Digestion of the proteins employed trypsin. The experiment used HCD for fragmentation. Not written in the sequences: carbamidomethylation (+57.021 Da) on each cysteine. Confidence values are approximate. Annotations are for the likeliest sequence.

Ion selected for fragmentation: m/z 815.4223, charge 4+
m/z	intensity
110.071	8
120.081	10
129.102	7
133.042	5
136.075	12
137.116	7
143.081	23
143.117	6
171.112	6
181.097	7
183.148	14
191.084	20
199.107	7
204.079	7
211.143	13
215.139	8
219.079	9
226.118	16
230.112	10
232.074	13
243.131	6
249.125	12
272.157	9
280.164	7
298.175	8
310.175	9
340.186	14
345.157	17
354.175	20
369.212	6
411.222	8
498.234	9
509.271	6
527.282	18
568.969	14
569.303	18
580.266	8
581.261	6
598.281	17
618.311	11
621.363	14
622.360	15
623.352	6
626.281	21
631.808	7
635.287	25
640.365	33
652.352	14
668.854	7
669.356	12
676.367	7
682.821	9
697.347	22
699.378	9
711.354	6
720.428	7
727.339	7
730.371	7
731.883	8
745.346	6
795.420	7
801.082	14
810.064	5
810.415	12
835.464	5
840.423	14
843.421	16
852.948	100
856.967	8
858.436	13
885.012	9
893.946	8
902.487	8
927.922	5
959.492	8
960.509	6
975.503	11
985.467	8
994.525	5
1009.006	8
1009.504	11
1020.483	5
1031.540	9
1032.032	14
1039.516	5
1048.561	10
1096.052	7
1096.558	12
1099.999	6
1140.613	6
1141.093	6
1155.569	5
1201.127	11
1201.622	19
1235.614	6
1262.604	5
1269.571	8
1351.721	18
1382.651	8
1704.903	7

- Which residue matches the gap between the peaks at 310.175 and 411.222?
  The distance between the peaks is 101.047, which fits the residue mass of threonine (T), 101.048.

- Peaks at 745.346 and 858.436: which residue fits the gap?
  With a residue mass of 113.084, leucine or isoleucine (L/I) matches the gap of 113.090.

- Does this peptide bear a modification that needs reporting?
  The answer is no.

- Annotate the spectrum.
  310.175 y2+ | 411.222 y3+ | 621.363 y5+ | 720.428 y6+ | 835.464 y7+ | 1351.721 y11+ | 676.367 y11++ | 1704.903 y14+ | 852.948 y14++ | 568.969 y14+++ | 902.487 y15++ | 959.492 y16++ | 1031.540 y18++ | 1096.052 y19++ | 1201.127 y21++ | 801.082 y21+++ | 219.079 b2+ | 745.346 b7+ | 858.436 b8+ | 129.102 y1-H2O+ | 731.883 y12-NH3++ | 795.420 y13-H2O++ | 994.525 y17-NH3++ | 498.234 b5-H2O+ | 727.339 b7-H2O+ | 840.423 b8-H2O+ | 191.084 a2+ | 280.164 internal PTV-H2O | 298.175 internal PTV | 340.186 internal PLE | 354.175 internal PQQ | 527.282 internal PTVTQ | 598.281 internal PLEGSN | 640.365 internal PTVTQI | 136.075 imm(Y) | 569.303 y14+++ 13C | 1096.558 y19++ 13C | 1201.622 y21++ 13C

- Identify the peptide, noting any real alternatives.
  SMPTVTQIPLEGSNVPQQPQYKDVPITYK - high